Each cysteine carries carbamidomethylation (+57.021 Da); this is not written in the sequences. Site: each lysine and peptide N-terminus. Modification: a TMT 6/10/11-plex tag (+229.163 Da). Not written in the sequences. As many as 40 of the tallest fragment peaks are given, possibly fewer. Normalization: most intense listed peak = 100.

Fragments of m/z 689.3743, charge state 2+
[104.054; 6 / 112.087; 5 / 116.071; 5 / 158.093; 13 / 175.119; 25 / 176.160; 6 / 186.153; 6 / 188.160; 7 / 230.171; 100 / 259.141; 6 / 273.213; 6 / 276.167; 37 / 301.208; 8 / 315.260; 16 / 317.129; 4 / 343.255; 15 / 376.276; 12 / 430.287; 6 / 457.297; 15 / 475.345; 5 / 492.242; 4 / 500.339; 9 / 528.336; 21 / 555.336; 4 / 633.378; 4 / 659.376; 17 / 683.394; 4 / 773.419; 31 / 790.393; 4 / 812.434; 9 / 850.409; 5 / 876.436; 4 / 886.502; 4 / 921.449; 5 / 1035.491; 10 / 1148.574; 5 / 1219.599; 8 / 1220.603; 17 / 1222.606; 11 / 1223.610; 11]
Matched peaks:
m/z 104.05: imm. M
m/z 112.09: imm. R-17
m/z 158.09: y1-17
m/z 175.12: y1
m/z 230.17: tag ion
m/z 259.14: y2-17
m/z 276.17: y2
m/z 315.26: a1
m/z 317.13: NAM internal
m/z 343.26: b1
m/z 457.30: b2
m/z 492.24: y4
m/z 500.34: a3
m/z 528.34: b3
m/z 659.38: b4
m/z 773.42: b5
m/z 850.41: y7
m/z 886.50: b6
m/z 921.45: y8
m/z 1035.49: y9
Suggested sequence: LNAMNISETR
Estimated confidence: 99%
Elemental formula: C54[13C]4H101N16[15N]O19S
Monoisotopic mass: 1376.7285 Da
Precursor mass error: +4.0 ppm
Explained intensity: 71%
Bond coverage: 8 of 9
From protein: Nebulin-related-anchoring protein (Nrap, Q80XB4)
Location: 1016-1025
Organism: Mus musculus
Observed mass: 1376.734 Da
Residues the ladder does not order: S7-E8

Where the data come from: Sample source (organism): Mus musculus. Conditions of this sample: material: skeletal muscle. Enzyme used for proteolysis: trypsin. Spectra from Q Exactive HF.